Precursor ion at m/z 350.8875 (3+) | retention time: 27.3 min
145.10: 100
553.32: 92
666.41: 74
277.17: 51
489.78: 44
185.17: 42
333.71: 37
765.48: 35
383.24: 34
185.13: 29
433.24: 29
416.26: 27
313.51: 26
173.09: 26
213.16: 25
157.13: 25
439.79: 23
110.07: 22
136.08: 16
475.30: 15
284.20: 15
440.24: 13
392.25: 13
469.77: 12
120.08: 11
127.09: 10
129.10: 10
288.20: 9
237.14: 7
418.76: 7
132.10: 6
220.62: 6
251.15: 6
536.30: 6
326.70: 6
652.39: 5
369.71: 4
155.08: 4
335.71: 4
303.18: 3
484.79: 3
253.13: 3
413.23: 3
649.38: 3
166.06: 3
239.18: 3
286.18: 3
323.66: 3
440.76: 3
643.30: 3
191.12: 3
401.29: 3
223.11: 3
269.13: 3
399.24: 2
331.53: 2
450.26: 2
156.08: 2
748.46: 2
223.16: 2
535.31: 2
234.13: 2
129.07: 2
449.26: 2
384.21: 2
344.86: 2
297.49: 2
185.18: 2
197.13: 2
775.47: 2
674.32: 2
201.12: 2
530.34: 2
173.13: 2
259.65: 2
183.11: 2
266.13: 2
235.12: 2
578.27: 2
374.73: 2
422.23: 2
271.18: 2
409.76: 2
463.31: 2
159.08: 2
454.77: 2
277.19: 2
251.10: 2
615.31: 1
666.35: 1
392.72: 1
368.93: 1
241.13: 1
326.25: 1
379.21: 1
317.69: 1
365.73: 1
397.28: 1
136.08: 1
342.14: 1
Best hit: TALVIHQRI
Assignment confidence: 0.99
Modified residues: none | Calculated monoisotopic mass: 1049.6346 Da | Error: +5.8 ppm | Explained intensity: 69% | Cleavages seen: 8 of 8 | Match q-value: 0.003 | Protein's organism: Homo sapiens | Order not shown by the fragments: none
Annotated peaks:
145.10 → a2
553.32 → y4
666.41 → y5
277.17 → y4^2
185.17 → internal LV-CO
333.71 → y5^2
765.48 → y6
383.24 → y6^2
185.13 → internal AL
416.26 → y3
173.09 → b2
213.16 → internal LV
157.13 → internal AL-CO
439.79 → y7^2
110.07 → imm. H
475.30 → y8^2
284.20 → internal ALV
288.20 → y2
132.10 → y1
251.15 → internal IH
536.30 → y4-NH3
155.08 → b2-H2O
649.38 → y5-NH3
286.18 → b3
399.24 → y3-NH3
748.46 → y6-NH3
223.16 → internal IH-CO
535.31 → y4-H2O
266.13 → internal HQ
422.23 → internal HQR
271.18 → y2-NH3
463.31 → internal LVIH
326.25 → internal LVI
379.21 → internal IHQ
397.28 → internal ALVI

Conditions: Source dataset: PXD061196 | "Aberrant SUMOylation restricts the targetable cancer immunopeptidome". The sample under study is from Homo sapiens. Sample details: strain: Karpas-1106P; material: cells (cell line); health: primary mediastinal large B-cell lymphoma; extract: HLA class-I bound peptides (W6/32 immunopurification). No protease was added before measurement. The instrument was Q Exactive, and the fragmentation method was HCD.